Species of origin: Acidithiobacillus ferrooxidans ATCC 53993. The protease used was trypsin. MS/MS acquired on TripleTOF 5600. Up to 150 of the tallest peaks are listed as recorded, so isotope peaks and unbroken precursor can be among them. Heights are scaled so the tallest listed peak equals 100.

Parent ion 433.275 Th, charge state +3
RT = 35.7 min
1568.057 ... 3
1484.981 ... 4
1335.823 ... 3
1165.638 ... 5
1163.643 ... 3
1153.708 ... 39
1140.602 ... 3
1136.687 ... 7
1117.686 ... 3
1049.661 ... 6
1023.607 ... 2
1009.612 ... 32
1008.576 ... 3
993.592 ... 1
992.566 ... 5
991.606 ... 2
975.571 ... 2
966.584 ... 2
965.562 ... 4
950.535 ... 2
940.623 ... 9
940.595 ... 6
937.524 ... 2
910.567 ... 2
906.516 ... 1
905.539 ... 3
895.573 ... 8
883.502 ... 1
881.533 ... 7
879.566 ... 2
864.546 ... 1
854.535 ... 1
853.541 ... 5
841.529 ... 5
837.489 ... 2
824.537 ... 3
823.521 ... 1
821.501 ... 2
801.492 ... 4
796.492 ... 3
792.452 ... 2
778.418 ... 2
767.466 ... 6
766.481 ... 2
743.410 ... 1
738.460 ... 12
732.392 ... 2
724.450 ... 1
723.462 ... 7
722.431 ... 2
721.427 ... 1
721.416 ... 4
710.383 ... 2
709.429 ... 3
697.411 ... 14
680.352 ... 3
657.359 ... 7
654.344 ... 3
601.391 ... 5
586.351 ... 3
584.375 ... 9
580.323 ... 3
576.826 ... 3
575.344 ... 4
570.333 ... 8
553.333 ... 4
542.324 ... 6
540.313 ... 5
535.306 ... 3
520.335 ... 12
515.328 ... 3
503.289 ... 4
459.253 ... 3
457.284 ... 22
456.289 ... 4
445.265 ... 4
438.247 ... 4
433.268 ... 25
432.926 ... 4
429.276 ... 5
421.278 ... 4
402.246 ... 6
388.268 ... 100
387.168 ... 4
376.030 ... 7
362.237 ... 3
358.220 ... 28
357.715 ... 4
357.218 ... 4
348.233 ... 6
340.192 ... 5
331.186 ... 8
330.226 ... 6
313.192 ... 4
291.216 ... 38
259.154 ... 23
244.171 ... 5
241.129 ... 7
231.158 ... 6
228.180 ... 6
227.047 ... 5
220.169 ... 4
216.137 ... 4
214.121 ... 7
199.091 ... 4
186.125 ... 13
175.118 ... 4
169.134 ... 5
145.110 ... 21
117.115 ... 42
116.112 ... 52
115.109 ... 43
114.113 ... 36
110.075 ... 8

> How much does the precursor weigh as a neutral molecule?
The neutral mass is 1296.803 Da, from (m/z − 1.00728) × 3.

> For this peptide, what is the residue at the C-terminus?
K (lysine).

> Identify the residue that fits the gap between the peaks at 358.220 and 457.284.
gap=99.064; residue=valine (V); residue mass=99.068

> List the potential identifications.
(+144.10)-NVVTRPVPK(+144.10)
Match probability: 0.99

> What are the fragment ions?
reporter 114.113, reporter 115.109, reporter 116.112, reporter 117.115, tag ion 145.110, y2-17(2+) 186.125, a1 231.158, y3(2+) 244.171, b1 259.154, y1 291.216, a2 330.226, b5(2+) 357.715, b2 358.220, y5-17(2+) 362.237, y2 388.268, y6(2+) 421.278, VVTR internal 456.289, b3 457.284, y8(2+) 520.335, b5-17 697.411, y5-17 723.462, y6-18 823.521, y6 841.529, b7 910.567, y7 940.595

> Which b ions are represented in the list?
b1, b2, b3, b5 and b7.